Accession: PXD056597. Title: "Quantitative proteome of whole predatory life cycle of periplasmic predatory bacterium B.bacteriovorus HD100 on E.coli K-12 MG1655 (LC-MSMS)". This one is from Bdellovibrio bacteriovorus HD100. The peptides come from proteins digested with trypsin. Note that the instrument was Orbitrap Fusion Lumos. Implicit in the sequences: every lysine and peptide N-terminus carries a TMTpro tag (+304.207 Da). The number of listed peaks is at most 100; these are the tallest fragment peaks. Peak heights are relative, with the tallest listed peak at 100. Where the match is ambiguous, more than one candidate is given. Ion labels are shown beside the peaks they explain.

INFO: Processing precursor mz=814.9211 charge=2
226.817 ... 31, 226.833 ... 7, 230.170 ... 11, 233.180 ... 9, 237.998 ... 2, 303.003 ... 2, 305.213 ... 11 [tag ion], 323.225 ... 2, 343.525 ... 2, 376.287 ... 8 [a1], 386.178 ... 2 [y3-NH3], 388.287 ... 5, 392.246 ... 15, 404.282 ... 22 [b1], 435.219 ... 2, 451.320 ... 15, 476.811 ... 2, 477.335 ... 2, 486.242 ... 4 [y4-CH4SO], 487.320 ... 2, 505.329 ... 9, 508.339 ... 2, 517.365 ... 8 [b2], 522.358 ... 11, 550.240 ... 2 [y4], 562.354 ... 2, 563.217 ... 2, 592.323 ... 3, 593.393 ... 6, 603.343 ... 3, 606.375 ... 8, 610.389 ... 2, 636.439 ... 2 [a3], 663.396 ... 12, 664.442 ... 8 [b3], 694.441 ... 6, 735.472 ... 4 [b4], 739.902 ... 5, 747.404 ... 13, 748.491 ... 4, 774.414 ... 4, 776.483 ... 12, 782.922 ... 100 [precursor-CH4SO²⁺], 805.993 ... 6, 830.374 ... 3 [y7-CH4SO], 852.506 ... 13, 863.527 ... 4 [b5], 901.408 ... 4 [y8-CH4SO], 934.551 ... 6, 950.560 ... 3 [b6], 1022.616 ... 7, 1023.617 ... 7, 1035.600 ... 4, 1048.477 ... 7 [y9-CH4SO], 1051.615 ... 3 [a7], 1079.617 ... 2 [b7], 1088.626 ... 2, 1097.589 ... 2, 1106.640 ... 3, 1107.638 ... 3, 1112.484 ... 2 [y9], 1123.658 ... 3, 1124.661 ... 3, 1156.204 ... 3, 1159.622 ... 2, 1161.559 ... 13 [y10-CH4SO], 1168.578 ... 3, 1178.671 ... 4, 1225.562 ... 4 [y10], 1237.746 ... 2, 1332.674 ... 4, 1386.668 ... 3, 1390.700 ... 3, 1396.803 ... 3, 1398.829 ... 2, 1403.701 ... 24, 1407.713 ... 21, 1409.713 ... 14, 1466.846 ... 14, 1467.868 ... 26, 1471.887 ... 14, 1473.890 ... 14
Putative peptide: VLFAQSEM[+15.9949]NNR
Est. probability: 90%
Modifications: oxidation on M8
Formula: C63[13C]7H114N18[15N]2O22S
Backbone bonds with an ion: 7 of 10
Protein match: DNA gyrase subunit A (gyrA, Q6MRR7)
Location: 50-60
Another precursor seems to contribute: SLTGIGTTAAK (2+, m/z 814.50): 451.32 (y1), 505.33 (b2), 522.36 (y2), 593.39 (y3), 606.38 (b3), 663.40 (b4), 694.44 (y4), 776.48 (b5), 852.51 (y6), 934.55 (b7), 1022.62 (y8), 1035.60 (b8), 1106.64 (b9), 1123.66 (y9)